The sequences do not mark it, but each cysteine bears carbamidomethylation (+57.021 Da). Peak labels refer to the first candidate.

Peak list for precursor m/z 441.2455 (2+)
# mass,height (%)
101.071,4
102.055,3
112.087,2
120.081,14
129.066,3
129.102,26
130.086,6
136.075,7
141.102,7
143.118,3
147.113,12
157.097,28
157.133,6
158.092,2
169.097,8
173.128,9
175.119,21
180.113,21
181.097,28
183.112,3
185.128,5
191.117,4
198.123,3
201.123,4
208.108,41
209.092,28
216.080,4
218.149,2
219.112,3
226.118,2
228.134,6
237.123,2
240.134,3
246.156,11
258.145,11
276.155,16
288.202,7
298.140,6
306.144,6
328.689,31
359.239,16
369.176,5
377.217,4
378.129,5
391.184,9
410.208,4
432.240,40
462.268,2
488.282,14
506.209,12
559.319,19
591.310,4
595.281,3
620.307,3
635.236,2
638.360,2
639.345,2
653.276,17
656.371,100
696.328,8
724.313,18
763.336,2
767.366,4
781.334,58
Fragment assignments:
y1 175.119
y2 288.202
y3 359.239
y4 488.282
y5 559.319
y6 656.371
y6^2 328.689
y7^2 377.217
b2 226.118
y1-NH3 158.092
y6-H2O 638.360
y6-NH3 639.345
b2-H2O 208.108
b2-NH3 209.092
b3-NH3 306.144
a1 101.071
a2 198.123
parent-H2O^2 432.240
PA-CO internal 141.102
AL-CO internal 157.133
PA internal 169.097
AL internal 185.128
PAE internal 298.140
PAEA internal 369.176
E immonium 102.055
R-NH3 immonium 112.087
Peptide matches:
1. QPPAEALR	confident, 99%
Modified residues: none
Molecular formula: C38H64N12O12
Monoisotopic mass: 880.4767 Da
Precursor error: -0.2 ppm
Matched intensity: 51%
Cleavages seen: 7 of 7
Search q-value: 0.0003
Probably co-isolated: VGAFDDEK (2+), giving y1 147.113, b2 157.097, b3 228.134, y2 276.155, y3 391.184, y4 506.209, y5 653.276, y6 724.313, y7 781.334

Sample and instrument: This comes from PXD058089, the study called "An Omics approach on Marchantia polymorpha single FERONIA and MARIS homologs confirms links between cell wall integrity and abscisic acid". Organism of origin: Marchantia polymorpha. Conditions of this sample: run type: fraction series; material: thallus with rhizoids; pooled conditions: Tak-1, Tak-2, Mpfer-1, Mpmri-1; extract: strong cation exchange fractionation; fraction: SCX fraction 5. Protein digestion was performed with trypsin. Data were collected with HCD fragmentation on Q Exactive Plus.